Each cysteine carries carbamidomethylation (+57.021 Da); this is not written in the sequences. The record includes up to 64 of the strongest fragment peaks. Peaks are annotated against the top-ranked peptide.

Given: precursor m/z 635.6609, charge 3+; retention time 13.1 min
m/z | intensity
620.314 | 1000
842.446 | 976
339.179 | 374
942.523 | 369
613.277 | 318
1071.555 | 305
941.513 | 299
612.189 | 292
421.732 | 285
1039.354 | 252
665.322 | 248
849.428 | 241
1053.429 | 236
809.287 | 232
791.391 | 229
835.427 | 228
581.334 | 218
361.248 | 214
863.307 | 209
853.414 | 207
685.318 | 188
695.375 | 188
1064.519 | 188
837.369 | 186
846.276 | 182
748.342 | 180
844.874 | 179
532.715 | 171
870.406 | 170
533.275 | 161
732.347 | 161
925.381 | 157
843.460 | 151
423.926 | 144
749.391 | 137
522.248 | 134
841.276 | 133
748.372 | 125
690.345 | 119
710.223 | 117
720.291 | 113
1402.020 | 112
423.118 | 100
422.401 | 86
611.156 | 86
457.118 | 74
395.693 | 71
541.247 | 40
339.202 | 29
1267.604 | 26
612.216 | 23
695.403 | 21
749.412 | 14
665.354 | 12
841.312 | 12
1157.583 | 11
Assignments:
361.248: y3 +TIK
581.334: y5 +GY
695.375: y6 +N
842.446: y7 +F
421.732: y7^2+
941.513: y8 +V
1157.583: y10 +SE
620.314: b7
748.372: b8 +Q
339.179: y6-H2O^2+
791.391: y15-H2O^2+
Sequences that fit:
#1 AHPTGGVQSEVFNGYTIK	90%
Mods: none
Formula: C85H129N23O27
Calculated monoisotopic mass: 1903.9428 Da
Precursor mass error: +9.5 ppm
Explained intensity: 37%

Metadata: Recorded for this sample: organism: Vibrio parahaemolyticus; strain: RIMD2210633. enzyme=trypsin.